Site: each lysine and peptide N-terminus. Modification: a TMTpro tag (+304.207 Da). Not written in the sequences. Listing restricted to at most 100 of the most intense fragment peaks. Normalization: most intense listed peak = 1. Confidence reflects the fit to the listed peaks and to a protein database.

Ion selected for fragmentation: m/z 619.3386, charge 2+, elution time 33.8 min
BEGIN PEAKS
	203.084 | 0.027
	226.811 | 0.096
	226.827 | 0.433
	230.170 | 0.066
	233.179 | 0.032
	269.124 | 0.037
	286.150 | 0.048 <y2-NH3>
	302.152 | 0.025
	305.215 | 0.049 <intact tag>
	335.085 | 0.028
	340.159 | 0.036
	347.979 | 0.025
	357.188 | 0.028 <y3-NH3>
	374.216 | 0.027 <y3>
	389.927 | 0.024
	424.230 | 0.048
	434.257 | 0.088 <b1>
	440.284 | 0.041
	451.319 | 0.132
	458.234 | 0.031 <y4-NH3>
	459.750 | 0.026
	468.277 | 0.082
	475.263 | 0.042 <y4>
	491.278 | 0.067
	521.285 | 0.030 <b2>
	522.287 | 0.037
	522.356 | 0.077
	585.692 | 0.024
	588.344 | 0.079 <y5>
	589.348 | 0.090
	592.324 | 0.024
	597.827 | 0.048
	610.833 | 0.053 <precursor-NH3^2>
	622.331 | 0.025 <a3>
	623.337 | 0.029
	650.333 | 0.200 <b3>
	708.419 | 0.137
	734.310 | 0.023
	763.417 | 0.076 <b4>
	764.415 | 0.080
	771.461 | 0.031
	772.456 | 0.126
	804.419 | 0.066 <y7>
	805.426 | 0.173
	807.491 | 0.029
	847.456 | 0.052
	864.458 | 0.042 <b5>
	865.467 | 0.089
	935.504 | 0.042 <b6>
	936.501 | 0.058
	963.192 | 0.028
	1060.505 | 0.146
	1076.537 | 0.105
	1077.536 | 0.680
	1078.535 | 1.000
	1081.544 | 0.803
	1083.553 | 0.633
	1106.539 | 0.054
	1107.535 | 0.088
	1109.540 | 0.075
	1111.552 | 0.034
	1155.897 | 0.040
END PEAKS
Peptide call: ESEITAQR
ID confidence: 90%
Elemental formula: C45[13C]7H89N13[15N]2O19
Calculated monoisotopic mass: 1236.6635 Da
Intensity explained: 13%
Cleavages seen: 6 of 7
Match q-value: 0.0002
Measured neutral mass: 1236.663 Da
Residues the ladder does not order: Q7-R8

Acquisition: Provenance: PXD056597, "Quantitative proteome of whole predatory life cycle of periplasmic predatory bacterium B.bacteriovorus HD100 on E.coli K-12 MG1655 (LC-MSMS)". The sample under study is from Bdellovibrio bacteriovorus HD100. Sample conditions: strain: HD100 and K-12 MG1655; material: cell pellet; genotype: wild type; medium: Ca/HEPES buffer. Proteins were digested with trypsin. Measured on Orbitrap Fusion Lumos.